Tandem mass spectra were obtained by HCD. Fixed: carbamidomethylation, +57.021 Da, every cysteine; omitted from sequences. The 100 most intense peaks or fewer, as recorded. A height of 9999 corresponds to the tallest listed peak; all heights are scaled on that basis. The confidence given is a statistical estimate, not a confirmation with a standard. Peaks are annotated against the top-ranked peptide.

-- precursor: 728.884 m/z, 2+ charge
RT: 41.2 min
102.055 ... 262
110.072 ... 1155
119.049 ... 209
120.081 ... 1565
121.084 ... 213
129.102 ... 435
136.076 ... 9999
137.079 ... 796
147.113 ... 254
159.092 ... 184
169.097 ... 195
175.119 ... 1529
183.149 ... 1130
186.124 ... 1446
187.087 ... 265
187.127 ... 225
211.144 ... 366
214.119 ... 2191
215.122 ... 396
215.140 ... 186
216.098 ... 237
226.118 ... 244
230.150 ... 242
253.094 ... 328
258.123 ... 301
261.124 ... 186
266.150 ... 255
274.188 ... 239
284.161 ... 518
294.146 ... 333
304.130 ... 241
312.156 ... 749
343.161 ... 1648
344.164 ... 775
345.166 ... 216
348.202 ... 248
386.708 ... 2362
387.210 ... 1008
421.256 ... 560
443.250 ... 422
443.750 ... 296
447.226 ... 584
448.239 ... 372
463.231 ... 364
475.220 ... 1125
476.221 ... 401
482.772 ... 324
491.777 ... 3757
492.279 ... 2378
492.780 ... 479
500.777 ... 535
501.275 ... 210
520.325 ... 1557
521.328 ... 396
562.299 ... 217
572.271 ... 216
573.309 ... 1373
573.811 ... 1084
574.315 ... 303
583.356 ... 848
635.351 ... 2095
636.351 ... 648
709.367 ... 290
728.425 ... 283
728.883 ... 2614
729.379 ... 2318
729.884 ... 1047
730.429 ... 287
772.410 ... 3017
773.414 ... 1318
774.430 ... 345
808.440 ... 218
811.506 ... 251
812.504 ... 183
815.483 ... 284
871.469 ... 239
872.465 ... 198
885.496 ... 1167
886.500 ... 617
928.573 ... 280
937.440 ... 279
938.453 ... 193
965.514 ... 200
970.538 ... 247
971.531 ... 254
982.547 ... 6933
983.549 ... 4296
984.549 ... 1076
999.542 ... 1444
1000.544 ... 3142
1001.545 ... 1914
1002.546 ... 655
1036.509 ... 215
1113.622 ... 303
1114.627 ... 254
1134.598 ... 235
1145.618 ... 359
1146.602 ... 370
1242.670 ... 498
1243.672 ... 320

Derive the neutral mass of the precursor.
A neutral mass of 1455.753 Da follows from (m/z − 1.00728) × 2.

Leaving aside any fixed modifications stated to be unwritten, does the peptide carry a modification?
Yes, as follows: cyclisation to pyroglutamate on the N-terminus.

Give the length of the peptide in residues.
Residues: 12.

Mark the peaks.
y1 = 175.119, y2 = 274.188, y3 = 421.256, y4 = 520.325, y5 = 635.351, y6 = 772.410, y6 2+ = 386.708, y7 = 885.496, y7 2+ = 443.250, y8 = 982.547, y8 2+ = 491.777, y9 = 1145.618, y9 2+ = 573.309, b3 = 312.156, b4 = 475.220, b5 = 572.271, b8 = 937.440, b9 = 1036.509, y8-NH3 = 965.514, y8-H2O 2+ = 482.772, b3-H2O = 294.146, a3 = 284.161, a4 = 447.226, precursor 2+ = 728.883, int PL-CO = 183.149, int PL = 211.144, int HD = 253.094, int YP = 261.124, int PLH = 348.202, int PLHD = 463.231, int PLHDV = 562.299, int PLHDVF = 709.367, immonium H = 110.072, immonium F = 120.081, immonium Y = 136.076, immonium F iso1 = 121.084, immonium Y iso1 = 137.079, y6 2+ iso1 = 387.210, y7 2+ iso1 = 443.750, b4 iso1 = 476.221, y8 2+ iso1 = 492.279, y8 2+ iso2 = 492.780, y4 iso1 = 521.328, y9 2+ iso1 = 573.811, y9 2+ iso2 = 574.315, y5 iso1 = 636.351, precursor 2+ iso1 = 729.379, precursor 2+ iso2 = 729.884, y6 iso1 = 773.414, y7 iso1 = 886.500, y8 iso1 = 983.549, y8 iso2 = 984.549

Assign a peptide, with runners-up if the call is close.
1) [Gln->pyro-Glu]-QSIYPLHDVFVR, probability 99%

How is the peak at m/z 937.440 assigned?
Identity of m/z 937.440: b8 - the first 8 residues (QSIYPLHD), charge 1+.

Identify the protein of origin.
Small ribosomal subunit protein eS1 (RPS3A, P61247), residues 202 to 213.